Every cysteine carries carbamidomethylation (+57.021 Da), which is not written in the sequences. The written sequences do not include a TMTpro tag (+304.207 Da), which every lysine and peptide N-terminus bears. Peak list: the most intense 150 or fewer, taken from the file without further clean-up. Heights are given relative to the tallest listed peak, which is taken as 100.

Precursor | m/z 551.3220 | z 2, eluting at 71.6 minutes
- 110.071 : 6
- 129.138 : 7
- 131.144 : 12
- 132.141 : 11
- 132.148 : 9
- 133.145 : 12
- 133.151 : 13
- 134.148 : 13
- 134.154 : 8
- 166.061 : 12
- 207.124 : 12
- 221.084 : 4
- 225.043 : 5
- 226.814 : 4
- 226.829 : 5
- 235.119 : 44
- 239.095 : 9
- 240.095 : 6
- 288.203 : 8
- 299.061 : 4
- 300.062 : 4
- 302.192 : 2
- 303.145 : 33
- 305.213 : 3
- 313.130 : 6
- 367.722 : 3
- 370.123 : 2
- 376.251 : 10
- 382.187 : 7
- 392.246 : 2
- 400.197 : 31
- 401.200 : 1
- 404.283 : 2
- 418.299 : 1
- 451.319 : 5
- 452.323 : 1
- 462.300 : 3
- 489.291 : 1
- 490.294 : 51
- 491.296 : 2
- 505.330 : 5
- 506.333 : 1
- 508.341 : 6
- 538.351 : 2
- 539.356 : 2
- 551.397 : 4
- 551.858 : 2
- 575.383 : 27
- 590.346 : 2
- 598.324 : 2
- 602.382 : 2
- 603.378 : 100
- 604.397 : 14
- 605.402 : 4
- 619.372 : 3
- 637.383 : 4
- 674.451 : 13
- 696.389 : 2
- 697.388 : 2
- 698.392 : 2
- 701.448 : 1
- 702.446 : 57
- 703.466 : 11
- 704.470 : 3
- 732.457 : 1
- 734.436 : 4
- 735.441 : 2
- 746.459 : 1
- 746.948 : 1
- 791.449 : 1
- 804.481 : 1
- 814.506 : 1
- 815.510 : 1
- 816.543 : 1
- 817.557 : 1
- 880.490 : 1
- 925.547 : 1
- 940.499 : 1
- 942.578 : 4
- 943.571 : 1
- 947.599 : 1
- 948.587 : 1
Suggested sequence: ANLVPHF
Conf.: 85%
Other candidates: none found
Formula: C46[13C]7H81N11[15N]2O12 | Matched intensity: 73% | Measured neutral mass: 1100.629 Da | Residues whose order the peaks leave open: H6-F7
Fragment annotation: 603.38 b3 | 702.45 b4 | 490.29 b2 | 235.12 int PH | 303.15 y2 | 400.20 y3 | 575.38 a3 | 133.15 reporter ion | 134.15 reporter ion | 674.45 a4 | 207.12 int PH-CO | 131.14 reporter ion | 133.15 reporter ion | 132.14 reporter ion | 376.25 b1 | 132.15 reporter ion | 134.15 reporter ion | 382.19 y3-H2O | 129.14 reporter ion | 110.07 imm. H | 462.30 a2 | 305.21 tag ion | 491.30 b2 iso1 | 401.20 y3 iso1
Likely co-fragmented peptide: SLVVLTPEGK (3+, m/z 551.01): 451.32 y1 | 505.33 b2 | 508.34 y2 | 604.40 b3 | 637.38 y3 | 703.47 b4 | 734.44 y4

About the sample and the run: Proteins were digested with trypsin. Instrument used: Orbitrap Fusion Lumos.